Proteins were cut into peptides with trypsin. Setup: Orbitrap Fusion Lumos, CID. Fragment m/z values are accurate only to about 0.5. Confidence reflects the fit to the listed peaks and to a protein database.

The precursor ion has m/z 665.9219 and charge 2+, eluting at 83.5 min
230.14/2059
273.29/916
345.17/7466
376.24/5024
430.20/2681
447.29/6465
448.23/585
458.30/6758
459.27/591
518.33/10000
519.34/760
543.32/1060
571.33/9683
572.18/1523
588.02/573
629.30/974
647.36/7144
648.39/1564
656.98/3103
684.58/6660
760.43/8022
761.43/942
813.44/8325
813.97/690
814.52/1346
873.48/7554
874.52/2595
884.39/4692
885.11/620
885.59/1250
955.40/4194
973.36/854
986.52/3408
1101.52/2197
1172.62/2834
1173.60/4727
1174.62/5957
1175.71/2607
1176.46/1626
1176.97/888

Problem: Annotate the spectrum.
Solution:
ion	m/z
y3	518.33
b3	571.33
b5	813.44
y5	760.43
y6	873.48
b1	345.17
y4	647.36
b2	458.30
y2	447.29
y1	376.24
b6	884.39
b7	955.40
y7	986.52
prec-H2O²⁺	656.98
a2 or y2-NH3	430.20
y6+i	874.52
y4+i	648.39
b3+i	572.18
a3	543.32
y4-H2O	629.30
y5+i	761.43
y3+i	519.34
b2+i	459.27
y2+i	448.23

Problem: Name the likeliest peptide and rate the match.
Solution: {"(+229.16)-DILLEAAK(+229.16)": 0.99}

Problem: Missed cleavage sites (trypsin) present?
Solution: There are none.

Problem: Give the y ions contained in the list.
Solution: y1, y2, y3, y4, y5, y6 and y7.